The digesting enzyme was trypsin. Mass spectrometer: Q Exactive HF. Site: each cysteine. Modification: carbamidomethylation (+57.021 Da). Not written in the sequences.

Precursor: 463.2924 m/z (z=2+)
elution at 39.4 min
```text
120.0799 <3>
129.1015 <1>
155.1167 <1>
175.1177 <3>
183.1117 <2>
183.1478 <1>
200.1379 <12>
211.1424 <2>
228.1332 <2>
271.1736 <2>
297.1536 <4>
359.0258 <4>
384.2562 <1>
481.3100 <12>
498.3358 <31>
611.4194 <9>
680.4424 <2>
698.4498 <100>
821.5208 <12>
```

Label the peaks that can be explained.
y1 175.1177
y4 498.3358
y5 611.4194
y6 698.4498
b2 228.1332
y2-NH3 271.1736
y3-NH3 384.2562
y4-NH3 481.3100
y6-H2O 680.4424
b3-H2O 297.1536
a2 200.1379
int IP-CO 183.1478
int IP 211.1424

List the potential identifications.
NISIPLLR
Certainty: 99%

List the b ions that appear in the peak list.
b2.

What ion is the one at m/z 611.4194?
The ion y5 gives the peak at m/z 611.4194; it corresponds to the last 5 residues (IPLLR), charge 1+.